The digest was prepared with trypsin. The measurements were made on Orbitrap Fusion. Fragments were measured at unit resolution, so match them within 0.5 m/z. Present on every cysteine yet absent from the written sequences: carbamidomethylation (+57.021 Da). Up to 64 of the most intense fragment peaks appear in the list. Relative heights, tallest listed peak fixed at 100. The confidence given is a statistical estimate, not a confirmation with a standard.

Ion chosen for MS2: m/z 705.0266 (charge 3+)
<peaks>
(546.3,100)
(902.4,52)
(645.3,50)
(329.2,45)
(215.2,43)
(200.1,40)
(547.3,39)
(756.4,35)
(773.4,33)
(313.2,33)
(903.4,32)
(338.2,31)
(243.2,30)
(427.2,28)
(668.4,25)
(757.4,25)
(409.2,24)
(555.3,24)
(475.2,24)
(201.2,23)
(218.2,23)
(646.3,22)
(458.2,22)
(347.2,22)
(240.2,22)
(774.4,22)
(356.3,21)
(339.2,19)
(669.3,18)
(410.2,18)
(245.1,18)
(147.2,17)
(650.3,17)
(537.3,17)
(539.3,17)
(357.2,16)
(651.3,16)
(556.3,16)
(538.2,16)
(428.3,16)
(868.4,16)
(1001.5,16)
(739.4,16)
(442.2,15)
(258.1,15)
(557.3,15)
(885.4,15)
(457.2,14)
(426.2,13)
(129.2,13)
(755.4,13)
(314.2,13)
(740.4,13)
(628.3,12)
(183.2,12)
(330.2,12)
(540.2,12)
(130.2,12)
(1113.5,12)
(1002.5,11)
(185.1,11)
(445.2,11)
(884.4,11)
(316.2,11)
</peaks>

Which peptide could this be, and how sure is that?
* EIIAQLAEDEVEQVAQEAK [confident, 99%]

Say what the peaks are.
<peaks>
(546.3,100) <y5>
(902.4,52) <y8>
(645.3,50) <y6>
(329.2,45) <y3-H2O>
(215.2,43) <a2>
(200.1,40) <y2-H2O>
(547.3,39) <y5 isotope>
(756.4,35) <y7-NH3>
(773.4,33) <y7>
(313.2,33) <none>
(903.4,32) <y8 isotope>
(338.2,31) <b3-H2O>
(243.2,30) <b2>
(427.2,28) <b4>
(668.4,25) <b6>
(757.4,25) <none>
(409.2,24) <b4-H2O>
(555.3,24) <b5>
(475.2,24) <y4>
(201.2,23) <none>
(218.2,23) <y2>
(646.3,22) <y6 isotope>
(458.2,22) <y4-NH3>
(347.2,22) <y3>
(240.2,22) <none>
(774.4,22) <y7 isotope>
(356.3,21) <b3>
(339.2,19) <none>
(669.3,18) <none>
(410.2,18) <none>
(245.1,18) <none>
(147.2,17) <y1>
(650.3,17) <b6-H2O>
(537.3,17) <b5-H2O>
(539.3,17) <none>
(357.2,16) <none>
(651.3,16) <none>
(556.3,16) <none>
(538.2,16) <none>
(428.3,16) <none>
(868.4,16) <b8>
(1001.5,16) <y9>
(739.4,16) <b7>
(442.2,15) <none>
(258.1,15) <none>
(557.3,15) <none>
(885.4,15) <y8-NH3>
(457.2,14) <y4-H2O>
(426.2,13) <none>
(129.2,13) <none>
(755.4,13) <y7-H2O>
(314.2,13) <none>
(740.4,13) <none>
(628.3,12) <y6-NH3>
(183.2,12) <none>
(330.2,12) <none>
(540.2,12) <none>
(130.2,12) <none>
(1113.5,12) <none>
(1002.5,11) <y9 isotope>
(185.1,11) <none>
(445.2,11) <none>
(884.4,11) <y8-H2O or b16++>
(316.2,11) <none>
</peaks>

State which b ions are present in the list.
b2, b3, b4, b5, b6, b7 and b8.

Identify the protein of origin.
PBS lyase HEAT-like repeat (Tery_2239, Q112V6), residues 197 to 215.

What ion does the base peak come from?
Ion y5 is the peak at m/z 546.3: the last 5 residues (AQEAK), charge 1+.